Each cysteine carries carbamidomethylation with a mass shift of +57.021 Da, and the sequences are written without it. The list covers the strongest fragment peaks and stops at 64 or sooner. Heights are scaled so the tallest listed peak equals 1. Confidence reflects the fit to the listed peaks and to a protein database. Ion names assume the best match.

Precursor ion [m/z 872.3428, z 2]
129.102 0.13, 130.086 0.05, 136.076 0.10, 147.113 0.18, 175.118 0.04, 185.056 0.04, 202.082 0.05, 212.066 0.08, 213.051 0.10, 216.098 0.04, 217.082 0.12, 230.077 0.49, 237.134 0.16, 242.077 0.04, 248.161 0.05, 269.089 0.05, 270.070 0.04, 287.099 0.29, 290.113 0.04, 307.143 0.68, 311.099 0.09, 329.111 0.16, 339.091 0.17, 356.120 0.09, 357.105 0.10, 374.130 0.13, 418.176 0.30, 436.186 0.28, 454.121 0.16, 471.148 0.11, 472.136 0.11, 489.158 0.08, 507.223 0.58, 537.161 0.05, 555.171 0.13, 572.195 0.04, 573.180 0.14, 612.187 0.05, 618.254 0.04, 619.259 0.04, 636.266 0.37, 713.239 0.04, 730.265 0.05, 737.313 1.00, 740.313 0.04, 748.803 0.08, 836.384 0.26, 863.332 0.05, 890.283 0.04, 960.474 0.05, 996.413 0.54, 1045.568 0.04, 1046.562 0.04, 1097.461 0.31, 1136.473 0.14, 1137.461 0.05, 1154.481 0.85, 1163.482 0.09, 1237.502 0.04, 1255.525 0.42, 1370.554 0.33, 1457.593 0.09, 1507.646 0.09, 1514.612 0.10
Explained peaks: 129.10 -> y1-H2O | 130.09 -> y1-NH3 | 147.11 -> y1 | 202.08 -> a2 | 212.07 -> b2-H2O | 213.05 -> b2-NH3 | 217.08 -> int(DT) | 230.08 -> b2 | 269.09 -> b3-H2O | 270.07 -> b3-NH3 | 287.10 -> b3 | 307.14 -> y2 | 356.12 -> b4-H2O | 357.11 -> b4-NH3 | 374.13 -> b4 | 418.18 -> y3-H2O | 436.19 -> y3 | 471.15 -> b5-H2O | 489.16 -> b5 | 507.22 -> y4 | 572.20 -> b6-H2O | 573.18 -> b6-NH3 | 618.25 -> y5-H2O | 619.26 -> y11-H2O^2 | 636.27 -> y5 | 730.27 -> b8-H2O | 737.31 -> y6 | 748.80 -> y14-H2O^2 | 836.38 -> y7 | 863.33 -> prec-H2O^2 | 996.41 -> y8 | 1097.46 -> y9 | 1136.47 -> y10-H2O | 1137.46 -> y10-NH3 | 1154.48 -> y10 | 1255.53 -> y11 | 1370.55 -> y12 | 1457.59 -> y13 | 1514.61 -> y14
Candidate sequences:
1. DNGSDTGTCVTEAECK	confident, 99%
Modifications: only the fixed ones | Molecular formula: C65H106N20O32S2 | Monoisotopic mass: 1742.6723 Da | Bond coverage: 14 of 15 | Order not fixed by the main ion series: D1-N2

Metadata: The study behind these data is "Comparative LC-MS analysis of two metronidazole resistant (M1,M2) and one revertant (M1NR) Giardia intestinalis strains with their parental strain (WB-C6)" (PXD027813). The sample analysed here came from Giardia lamblia ATCC 50803. Proteomic comparison of two UV-mutagenesis-derived, in vitro selected metronidazole-resistant Giardia intestinalis lines (M1, M2) and a spontaneous sensitive revertant (M1NR) with their parental line WB-C6, to find changes underlying metronidazole resistance. Four replicates per line were grown without metronidazole; M1 was also grown with 20 µM metronidazole. The sample: material: trophozoite cells; medium: TYI-S-33; strain: WB-C6; genotype: parental, metronidazole sensitive. Proteolysis was carried out with trypsin. Instrument: Q Exactive Plus, HCD.